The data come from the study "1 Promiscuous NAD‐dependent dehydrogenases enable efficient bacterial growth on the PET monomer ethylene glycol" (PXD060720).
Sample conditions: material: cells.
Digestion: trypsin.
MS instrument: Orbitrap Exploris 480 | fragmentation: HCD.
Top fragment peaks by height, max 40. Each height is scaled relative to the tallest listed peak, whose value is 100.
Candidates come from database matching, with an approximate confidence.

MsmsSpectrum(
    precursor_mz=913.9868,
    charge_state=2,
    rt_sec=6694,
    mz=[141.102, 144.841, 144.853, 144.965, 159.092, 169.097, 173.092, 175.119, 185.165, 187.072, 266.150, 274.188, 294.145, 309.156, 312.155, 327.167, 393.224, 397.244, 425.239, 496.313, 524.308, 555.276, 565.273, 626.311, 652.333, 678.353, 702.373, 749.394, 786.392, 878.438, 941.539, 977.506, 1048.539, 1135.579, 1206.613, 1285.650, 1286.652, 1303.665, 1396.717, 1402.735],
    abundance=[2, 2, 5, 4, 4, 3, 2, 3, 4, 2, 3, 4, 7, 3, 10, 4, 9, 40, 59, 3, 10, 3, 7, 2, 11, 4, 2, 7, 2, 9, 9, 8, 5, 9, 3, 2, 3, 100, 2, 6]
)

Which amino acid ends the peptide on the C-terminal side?
R, arginine.

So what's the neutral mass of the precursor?
Take the m/z, subtract 1.00728, multiply what remains by 2, and you get 1825.959 Da.

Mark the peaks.
175.119  y1+
393.224  y3+
565.273  y5+
678.353  y6+
749.394  y7+
878.438  y8+
977.506  y9+
1048.539  y10+
1135.579  y11+
1206.613  y12+
1303.665  y13+
652.333  y13++
1402.735  y14+
312.155  b3+
425.239  b4+
524.308  b5+
1285.650  y13-H2O+
294.145  b3-H2O+
397.244  a4+
496.313  a5+
141.102  internal-PA-CO
169.097  internal-PA
187.072  internal-DA
327.167  internal-PASA
555.276  internal-PASAVE
1286.652  y13-H2O+ isotope

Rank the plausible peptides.
(pyro)-QTVIVPASAVEALGDAFR
Confidence: very high, 99%

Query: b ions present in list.
b3, b4 and b5.

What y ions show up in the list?
y1, y3, y5, y6, y7, y8, y9, y10, y11, y12, y13 and y14.

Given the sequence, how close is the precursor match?
+0.9 ppm, based on a calculated m/z of 913.9860.

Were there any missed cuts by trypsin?
The peptide contains none.